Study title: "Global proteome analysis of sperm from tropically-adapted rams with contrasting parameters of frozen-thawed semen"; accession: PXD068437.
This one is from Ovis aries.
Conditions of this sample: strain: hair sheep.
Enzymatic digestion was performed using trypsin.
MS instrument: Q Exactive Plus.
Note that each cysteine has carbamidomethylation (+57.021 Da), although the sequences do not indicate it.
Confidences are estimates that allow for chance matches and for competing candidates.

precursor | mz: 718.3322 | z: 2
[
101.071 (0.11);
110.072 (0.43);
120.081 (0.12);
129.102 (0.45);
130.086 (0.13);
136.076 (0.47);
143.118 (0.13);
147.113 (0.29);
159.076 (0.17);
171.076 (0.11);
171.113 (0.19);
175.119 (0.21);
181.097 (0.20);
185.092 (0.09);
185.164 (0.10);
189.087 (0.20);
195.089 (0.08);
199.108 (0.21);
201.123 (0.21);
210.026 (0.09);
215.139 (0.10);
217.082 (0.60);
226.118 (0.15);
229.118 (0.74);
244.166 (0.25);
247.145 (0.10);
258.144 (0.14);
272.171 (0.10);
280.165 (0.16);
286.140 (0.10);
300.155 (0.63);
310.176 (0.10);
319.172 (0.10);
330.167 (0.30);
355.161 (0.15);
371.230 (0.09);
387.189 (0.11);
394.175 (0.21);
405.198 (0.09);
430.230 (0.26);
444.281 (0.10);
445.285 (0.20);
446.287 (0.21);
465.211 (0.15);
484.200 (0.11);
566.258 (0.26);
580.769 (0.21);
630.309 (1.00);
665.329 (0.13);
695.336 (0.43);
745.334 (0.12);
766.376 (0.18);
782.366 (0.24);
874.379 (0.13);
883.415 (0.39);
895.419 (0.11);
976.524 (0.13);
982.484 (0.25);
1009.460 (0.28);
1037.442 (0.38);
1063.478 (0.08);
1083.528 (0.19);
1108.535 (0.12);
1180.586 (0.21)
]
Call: IDAVYEDPQEEK (confident, 99%)
Modifications: none
Precursor mass error: -1.1 ppm
Intensity explained: 38%
Bonds covered: 8 of 11
Neutral mass: 1434.650 Da
Annotated peaks:
Imm-Q: 101.071
y1-18: 129.102
y1-17: 130.086
Imm-Y: 136.076
y1: 147.113
a2: 201.123
b2: 229.118
y2-18: 258.144
internal-DAV: 286.140
b3: 300.155
internal-PQE: 355.161
y3-18: 387.189
y3: 405.198
internal-PQEE: 484.200
y5: 630.309
y6: 745.334
y7: 874.379
y8: 1037.442